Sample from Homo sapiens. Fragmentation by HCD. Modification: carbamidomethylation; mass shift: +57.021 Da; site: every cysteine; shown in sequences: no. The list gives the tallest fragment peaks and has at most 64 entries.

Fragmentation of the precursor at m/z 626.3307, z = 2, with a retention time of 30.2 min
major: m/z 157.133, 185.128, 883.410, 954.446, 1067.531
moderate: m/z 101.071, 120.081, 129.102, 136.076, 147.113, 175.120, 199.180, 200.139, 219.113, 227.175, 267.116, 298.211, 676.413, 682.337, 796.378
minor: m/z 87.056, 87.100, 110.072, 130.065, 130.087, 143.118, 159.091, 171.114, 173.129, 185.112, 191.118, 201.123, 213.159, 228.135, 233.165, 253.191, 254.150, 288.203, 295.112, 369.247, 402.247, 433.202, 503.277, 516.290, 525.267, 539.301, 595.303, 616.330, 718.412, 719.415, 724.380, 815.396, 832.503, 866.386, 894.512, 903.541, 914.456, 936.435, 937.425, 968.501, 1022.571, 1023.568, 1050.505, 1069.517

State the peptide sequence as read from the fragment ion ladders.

A precursor at m/z 626.3307 with charge 2+ means a neutral mass of 1250.647 Da.

y series | from C-terminus | start H2O + H+ (19.018):
y1 175.120: +156.102 = R
y2 288.203: +113.083 = L/I
y4 595.303: +307.100 = possibly C(+57.02) + F
y5 682.337: +87.034 = S
y6 796.378: +114.041 = N
y7 883.410: +87.032 = S
y8 954.446: +71.036 = A
y9 1067.531: +113.085 = L/I
From the final y ion to the full peptide (MH+): 184.12 = possibly A + L/I

The b ladder begins at 1.007 (a proton) and is read from the N-terminus:
b2 185.128: +184.121 = possibly A + L/I
b3 298.211: +113.083 = L/I
b4 369.247: +71.036 = A

Partial sequence: (184.121 Da)LASNS(307.100 Da)LR. Mass does not tell L from I, so L stands for either.

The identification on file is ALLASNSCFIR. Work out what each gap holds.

AL weighs 184.121, for the gap of 184.121.
C(+57.02)F weighs 307.099, for the gap of 307.100.
Calculated mass 1250.644 Da; observed 1250.647 Da.

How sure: 0.99
Identified fragments: 175.120 y1, 288.203 y2, 595.303 y4, 682.337 y5, 796.378 y6, 883.410 y7, 954.446 y8, 1067.531 y9, 185.128 b2, 298.211 b3, 369.247 b4, 866.386 y7-NH3, 433.202 y7-H2O++, 936.435 y8-H2O, 937.425 y8-NH3, 1050.505 y9-NH3, 525.267 y9-H2O++, 157.133 a2, 199.180 int LL-CO, 227.175 int LL, 87.056 Imm-N, 120.081 Imm-F